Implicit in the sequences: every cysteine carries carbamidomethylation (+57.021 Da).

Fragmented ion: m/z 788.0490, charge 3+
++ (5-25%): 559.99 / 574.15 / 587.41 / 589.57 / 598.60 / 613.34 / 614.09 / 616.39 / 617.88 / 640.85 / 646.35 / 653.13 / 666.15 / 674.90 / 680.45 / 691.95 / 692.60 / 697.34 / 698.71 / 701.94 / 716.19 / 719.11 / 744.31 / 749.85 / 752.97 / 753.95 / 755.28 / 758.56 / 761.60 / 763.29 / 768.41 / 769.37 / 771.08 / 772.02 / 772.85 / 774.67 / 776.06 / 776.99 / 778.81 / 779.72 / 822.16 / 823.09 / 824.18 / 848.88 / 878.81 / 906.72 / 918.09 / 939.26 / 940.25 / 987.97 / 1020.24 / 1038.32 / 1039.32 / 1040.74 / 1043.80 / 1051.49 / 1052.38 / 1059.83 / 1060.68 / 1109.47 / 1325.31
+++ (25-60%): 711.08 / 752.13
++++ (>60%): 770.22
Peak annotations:
574.15  y5
711.08  y6 +H
939.26  y8 +DL
1038.32  y9 +V
822.16  y15 2+
878.81  y16 2+ +I
1059.83  y19 2+ +DSC
749.85  y20 3+ +K
719.11  b6
613.34  b11 2+
770.22  b14 2+ +VVD
1039.32  y9 iso1
Match: DKDSCIASYNAVVDLHNAELK 99%
PTMs: only the fixed ones
Elemental formula: C100H160N28O36S
Error: -0.8 ppm
Matched intensity: 30%
Backbone bonds with an ion: 10 of 20
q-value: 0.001
Neutral mass: 2361.125 Da
Residues whose order the peaks leave open: D3-C5, A7-A11, N17-K21

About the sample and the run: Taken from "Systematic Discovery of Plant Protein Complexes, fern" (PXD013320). Source organism: Ceratopteris richardii. Experimental condition: run type: fraction series; material: frond extract; extract: native extract, size exclusion chromatography. Digestion was done with trypsin. Measured on Orbitrap Fusion. Expect fragment mass errors of up to 0.5 m/z.